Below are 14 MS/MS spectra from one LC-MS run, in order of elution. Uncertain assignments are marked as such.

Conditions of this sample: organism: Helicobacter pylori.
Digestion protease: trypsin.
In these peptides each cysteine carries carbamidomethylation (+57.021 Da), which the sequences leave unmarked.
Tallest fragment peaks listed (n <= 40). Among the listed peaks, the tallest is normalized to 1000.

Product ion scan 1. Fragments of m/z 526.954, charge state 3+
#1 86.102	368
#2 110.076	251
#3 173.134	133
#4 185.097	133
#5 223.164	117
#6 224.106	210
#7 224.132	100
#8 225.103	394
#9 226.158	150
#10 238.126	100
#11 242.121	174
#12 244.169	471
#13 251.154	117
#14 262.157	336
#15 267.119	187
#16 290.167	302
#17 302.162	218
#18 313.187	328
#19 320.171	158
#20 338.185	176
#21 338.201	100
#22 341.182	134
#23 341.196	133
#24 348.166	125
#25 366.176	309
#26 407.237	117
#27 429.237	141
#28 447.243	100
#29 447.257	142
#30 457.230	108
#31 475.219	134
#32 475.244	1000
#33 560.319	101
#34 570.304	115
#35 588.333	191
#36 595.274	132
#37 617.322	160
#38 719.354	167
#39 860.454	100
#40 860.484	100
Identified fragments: 244.169 y2; 407.237 y3; 860.484 y8; 225.103 b2; 338.185 b3; 475.244 b4; 238.126 b4++; 588.333 b5; 226.158 y2-H2O; 320.171 b3-H2O; 457.230 b4-H2O; 110.076 a1; 447.257 a4; 341.182 internal PSGV
Proposed peptide: HSLHLMPSGVLYPK, probability 0.99

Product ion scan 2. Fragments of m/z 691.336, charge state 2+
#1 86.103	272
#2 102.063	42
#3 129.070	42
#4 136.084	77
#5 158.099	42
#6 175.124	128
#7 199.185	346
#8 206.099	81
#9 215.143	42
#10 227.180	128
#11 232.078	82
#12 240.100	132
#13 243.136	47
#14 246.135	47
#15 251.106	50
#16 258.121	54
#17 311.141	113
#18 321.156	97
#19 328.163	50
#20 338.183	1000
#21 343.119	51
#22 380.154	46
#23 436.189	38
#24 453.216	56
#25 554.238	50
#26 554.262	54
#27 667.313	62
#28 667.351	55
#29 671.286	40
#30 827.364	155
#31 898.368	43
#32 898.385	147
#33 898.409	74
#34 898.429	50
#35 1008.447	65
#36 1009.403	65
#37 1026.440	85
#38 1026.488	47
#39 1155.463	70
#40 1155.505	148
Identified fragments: 175.124 y1; 338.183 y2; 453.216 y3; 554.262 y4; 667.351 y5; 827.364 y6; 898.409 y7; 1026.488 y8; 1155.505 y9; 227.180 b2; 158.099 y1-NH3; 321.156 y2-NH3; 436.189 y3-NH3; 1008.447 y8-H2O; 1009.403 y8-NH3; 199.185 a2; 215.143 internal LT; 232.078 internal AC; 243.136 internal LE; 380.154 internal TDY
Proposed peptide: LLEQACLTDYR, probability 0.99

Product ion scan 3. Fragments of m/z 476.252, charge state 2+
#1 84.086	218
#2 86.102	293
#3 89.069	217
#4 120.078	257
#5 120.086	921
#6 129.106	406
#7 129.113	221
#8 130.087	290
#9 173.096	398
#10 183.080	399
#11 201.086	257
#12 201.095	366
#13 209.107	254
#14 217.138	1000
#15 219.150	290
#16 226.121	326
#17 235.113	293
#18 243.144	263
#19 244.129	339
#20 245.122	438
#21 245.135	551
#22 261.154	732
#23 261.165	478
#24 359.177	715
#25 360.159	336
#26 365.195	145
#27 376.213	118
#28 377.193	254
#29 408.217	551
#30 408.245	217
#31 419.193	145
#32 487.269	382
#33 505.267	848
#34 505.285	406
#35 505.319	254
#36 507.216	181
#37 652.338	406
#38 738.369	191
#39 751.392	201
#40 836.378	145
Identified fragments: 261.154 y2; 408.217 y3; 505.285 y4; 652.338 y5; 751.392 y6; 376.213 y6++; 201.086 b2; 130.087 y1-NH3; 243.144 y2-H2O; 244.129 y2-NH3; 487.269 y4-H2O; 183.080 b2-H2O; 173.096 a2; 120.078 immonium F
Proposed peptide: EAVFPFNK, probability 0.99

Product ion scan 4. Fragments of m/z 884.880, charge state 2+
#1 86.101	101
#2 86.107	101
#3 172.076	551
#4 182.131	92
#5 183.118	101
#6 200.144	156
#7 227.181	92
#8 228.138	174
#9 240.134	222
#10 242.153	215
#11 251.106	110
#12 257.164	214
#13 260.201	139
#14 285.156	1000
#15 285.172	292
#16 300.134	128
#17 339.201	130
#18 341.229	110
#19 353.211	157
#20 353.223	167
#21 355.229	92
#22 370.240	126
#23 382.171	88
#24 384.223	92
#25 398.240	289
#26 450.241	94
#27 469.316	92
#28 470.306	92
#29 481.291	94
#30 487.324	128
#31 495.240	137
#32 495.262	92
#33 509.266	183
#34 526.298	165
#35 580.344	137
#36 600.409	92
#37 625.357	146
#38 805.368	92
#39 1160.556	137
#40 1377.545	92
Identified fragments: 805.368 y7; 1160.556 y12; 1377.545 y14; 251.106 a2
Proposed peptide: DYLGCGAGAVGCVANER, probability 0.60

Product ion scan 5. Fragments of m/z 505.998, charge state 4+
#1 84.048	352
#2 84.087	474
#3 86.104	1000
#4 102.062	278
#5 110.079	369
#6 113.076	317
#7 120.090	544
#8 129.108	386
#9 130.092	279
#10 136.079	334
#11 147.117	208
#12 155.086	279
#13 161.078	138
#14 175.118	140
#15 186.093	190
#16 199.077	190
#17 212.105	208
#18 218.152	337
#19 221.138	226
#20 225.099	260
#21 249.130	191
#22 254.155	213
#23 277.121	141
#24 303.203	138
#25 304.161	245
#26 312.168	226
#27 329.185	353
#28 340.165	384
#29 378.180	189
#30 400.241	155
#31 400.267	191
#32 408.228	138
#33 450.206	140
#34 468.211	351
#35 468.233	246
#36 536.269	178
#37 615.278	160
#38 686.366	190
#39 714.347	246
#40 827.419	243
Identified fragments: 147.117 y1; 218.152 y2; 468.211 b4; 615.278 b5; 714.347 b6; 827.419 b7; 329.185 y3-H2O; 450.206 b4-H2O
Proposed peptide: KDSHFVILAEDGNTFEAK, probability 0.90

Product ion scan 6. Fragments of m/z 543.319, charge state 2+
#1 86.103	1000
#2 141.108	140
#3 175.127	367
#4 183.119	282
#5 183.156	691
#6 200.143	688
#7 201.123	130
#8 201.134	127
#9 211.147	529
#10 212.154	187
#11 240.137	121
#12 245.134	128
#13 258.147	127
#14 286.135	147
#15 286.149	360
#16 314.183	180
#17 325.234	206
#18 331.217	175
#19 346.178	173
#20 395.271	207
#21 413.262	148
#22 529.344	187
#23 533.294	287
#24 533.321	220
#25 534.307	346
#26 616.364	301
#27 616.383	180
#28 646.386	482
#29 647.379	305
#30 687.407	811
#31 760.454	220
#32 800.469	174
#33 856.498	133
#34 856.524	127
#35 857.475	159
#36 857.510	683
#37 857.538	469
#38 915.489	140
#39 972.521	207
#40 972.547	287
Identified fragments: 331.217 y3; 529.344 y5; 616.383 y6; 687.407 y7; 800.469 y8; 915.489 y9; 972.547 y10; 286.135 b3; 314.183 y3-NH3; 413.262 y4-NH3; 258.147 a3; 534.307 precursor-H2O++
Proposed peptide: IGDIASVVGVR, probability 0.99

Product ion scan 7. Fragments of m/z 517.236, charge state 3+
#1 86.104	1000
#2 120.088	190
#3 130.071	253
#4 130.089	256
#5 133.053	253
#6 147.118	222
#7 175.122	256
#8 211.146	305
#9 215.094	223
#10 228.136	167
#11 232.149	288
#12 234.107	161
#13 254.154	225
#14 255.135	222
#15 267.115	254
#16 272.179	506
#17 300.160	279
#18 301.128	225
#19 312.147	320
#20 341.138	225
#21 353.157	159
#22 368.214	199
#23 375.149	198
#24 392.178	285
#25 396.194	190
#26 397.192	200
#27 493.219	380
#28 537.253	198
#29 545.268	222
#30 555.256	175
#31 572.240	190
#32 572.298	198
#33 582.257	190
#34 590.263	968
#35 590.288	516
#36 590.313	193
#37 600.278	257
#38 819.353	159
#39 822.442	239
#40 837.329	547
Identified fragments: 175.122 y1; 232.149 y2; 392.178 y3; 493.219 y4; 590.263 y5; 837.329 y7; 300.160 b3; 600.278 b5; 375.149 y3-NH3; 572.240 y5-H2O; 819.353 y7-H2O; 396.194 b4-H2O; 582.257 b5-H2O
Proposed peptide: EGINWISCPTCGR, probability 0.99

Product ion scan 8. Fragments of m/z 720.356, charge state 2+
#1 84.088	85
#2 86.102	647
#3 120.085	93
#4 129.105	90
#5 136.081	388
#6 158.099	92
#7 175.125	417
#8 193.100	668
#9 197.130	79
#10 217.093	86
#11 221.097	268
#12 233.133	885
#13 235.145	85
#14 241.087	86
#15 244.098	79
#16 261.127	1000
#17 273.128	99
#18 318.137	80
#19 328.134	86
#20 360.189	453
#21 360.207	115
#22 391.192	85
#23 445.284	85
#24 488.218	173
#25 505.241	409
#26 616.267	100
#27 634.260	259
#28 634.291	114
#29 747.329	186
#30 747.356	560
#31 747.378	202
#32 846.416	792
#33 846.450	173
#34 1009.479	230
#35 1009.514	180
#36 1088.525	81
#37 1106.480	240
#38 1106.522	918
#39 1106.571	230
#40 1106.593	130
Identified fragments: 175.125 y1; 391.192 y3; 505.241 y4; 634.291 y5; 747.356 y6; 846.416 y7; 1009.479 y8; 1106.571 y9; 221.097 b2; 158.099 y1-NH3; 273.128 y2-NH3; 488.218 y4-NH3; 616.267 y5-H2O; 1088.525 y9-H2O; 193.100 a2; 360.189 internal PYV
Proposed peptide: GYIPYVIENTDR, probability 0.99

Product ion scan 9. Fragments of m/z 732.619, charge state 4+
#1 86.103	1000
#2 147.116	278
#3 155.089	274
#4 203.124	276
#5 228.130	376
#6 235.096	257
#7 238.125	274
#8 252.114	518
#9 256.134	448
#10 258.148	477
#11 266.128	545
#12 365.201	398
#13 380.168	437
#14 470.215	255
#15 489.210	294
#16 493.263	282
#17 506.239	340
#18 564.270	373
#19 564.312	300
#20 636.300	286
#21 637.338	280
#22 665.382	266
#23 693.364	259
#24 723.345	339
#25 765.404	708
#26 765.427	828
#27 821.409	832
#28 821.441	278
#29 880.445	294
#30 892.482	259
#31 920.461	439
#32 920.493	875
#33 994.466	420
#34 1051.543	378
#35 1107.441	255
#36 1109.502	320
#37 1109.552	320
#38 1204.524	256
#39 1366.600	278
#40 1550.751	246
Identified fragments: 147.116 y1; 765.427 y6; 880.445 y7; 994.466 y8; 1109.502 y9; 1550.751 y14; 258.148 b3; 693.364 b7; 821.441 b8; 920.493 b9; 1051.543 b10; 723.345 y13-H2O++; 1109.552 y20-NH3++; 665.382 a7; 256.134 internal PGT; 380.168 internal NHQ; 506.239 internal YRGE
Proposed peptide: SGLALNHQVMVLNSPGTVDNDYRGEIK, probability 0.90

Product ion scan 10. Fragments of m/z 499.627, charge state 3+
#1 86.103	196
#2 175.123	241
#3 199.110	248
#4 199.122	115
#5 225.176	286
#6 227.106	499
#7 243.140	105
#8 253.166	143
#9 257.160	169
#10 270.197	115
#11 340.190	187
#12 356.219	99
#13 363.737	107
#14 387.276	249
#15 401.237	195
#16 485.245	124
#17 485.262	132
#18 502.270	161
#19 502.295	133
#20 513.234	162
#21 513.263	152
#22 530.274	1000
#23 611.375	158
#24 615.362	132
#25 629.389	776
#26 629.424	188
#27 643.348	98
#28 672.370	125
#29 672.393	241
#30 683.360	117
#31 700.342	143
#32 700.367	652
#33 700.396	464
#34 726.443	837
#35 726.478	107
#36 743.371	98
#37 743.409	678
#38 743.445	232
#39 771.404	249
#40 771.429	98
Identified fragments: 175.123 y1; 387.276 y3; 629.389 y5; 726.443 y6; 363.737 y6++; 270.197 b2; 401.237 b3; 530.274 b4; 643.348 b5; 700.367 b6; 771.429 b7; 257.160 y2-NH3; 611.375 y5-H2O; 253.166 b2-NH3; 513.263 b4-NH3; 683.360 b6-NH3; 615.362 a5; 672.393 a6; 199.110 internal PE-CO; 227.106 internal PE; 243.140 internal EL; 340.190 internal PEI; 356.219 internal EII
Proposed peptide: RLMELGAPEIIVR, probability 0.99

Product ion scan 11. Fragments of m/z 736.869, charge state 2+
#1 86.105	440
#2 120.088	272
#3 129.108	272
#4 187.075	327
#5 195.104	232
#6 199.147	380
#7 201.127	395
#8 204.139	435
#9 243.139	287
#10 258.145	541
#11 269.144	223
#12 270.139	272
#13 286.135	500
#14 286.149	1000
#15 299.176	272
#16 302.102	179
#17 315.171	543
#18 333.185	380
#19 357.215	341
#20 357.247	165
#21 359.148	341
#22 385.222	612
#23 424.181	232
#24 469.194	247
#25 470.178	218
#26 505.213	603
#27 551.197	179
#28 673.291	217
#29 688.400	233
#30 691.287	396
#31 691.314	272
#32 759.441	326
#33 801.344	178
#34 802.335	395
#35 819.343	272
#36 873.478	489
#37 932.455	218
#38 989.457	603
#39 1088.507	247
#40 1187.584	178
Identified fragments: 204.139 y2; 333.185 y3; 505.213 y5; 691.314 y6; 819.343 y7; 932.455 y8; 989.457 y9; 1088.507 y10; 1187.584 y11; 187.075 b2; 286.135 b3; 385.222 b4; 315.171 y3-H2O; 673.291 y6-H2O; 801.344 y7-H2O; 802.335 y7-NH3; 258.145 a3; 357.215 a4; 199.147 internal VV; 299.176 internal GIQ; 302.102 internal GDE
Proposed peptide: ADVVVGIQWGDEGK, probability 0.99

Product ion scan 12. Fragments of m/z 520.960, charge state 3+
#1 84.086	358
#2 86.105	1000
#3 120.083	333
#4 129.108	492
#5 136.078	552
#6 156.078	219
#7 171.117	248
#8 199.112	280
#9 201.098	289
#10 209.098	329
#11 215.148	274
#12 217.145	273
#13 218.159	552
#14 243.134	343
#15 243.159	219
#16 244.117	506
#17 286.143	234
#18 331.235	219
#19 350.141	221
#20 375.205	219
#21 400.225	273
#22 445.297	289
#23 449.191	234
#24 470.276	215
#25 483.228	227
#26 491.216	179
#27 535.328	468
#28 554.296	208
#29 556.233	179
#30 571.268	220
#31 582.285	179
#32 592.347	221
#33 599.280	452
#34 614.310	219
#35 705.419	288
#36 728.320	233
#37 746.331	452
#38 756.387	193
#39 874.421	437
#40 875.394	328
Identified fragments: 331.235 y3; 592.347 y5; 243.134 b2; 614.310 b5; 120.083 immonium F
Proposed peptide: LENKEELLFNLAK, probability 0.90

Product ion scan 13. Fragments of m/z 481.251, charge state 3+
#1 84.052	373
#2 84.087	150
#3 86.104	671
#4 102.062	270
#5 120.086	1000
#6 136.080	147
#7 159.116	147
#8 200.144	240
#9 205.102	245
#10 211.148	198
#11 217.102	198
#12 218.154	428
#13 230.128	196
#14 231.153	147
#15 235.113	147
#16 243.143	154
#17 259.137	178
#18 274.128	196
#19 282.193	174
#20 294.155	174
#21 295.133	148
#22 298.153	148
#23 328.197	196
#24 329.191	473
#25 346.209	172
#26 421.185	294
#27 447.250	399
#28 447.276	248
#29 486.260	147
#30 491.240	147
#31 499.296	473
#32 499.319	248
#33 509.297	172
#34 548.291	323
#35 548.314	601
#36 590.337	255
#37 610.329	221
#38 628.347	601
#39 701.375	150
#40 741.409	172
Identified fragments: 218.154 y2; 346.209 y3; 447.250 y4; 548.314 y5; 205.102 b2; 200.144 y2-H2O; 329.191 y3-NH3; 610.329 y11-H2O++; 421.185 b4-H2O; 120.086 a1
Proposed peptide: FGFSVENITTQAK, probability 0.90

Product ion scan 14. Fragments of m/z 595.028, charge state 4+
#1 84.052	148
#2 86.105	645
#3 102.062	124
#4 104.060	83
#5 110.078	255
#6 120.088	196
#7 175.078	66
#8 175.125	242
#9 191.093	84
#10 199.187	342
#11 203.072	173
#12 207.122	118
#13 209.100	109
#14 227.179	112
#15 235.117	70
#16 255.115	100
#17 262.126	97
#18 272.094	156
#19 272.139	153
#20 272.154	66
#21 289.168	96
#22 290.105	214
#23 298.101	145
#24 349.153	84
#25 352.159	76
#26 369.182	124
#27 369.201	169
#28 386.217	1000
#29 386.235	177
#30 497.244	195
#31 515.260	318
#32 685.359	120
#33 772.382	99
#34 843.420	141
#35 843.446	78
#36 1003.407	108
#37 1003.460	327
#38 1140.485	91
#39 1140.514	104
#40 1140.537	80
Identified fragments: 175.125 y1; 289.168 y2; 386.217 y3; 515.260 y4; 685.359 y6; 772.382 y7; 843.420 y8; 1003.460 y9; 1140.514 y10; 227.179 b2; 272.139 y2-NH3; 369.182 y3-NH3; 497.244 y4-H2O; 199.187 a2; 298.101 internal HC; 349.153 internal SFN
Proposed peptide: LLSDSMESFNIHCASGIEPNR, probability 0.99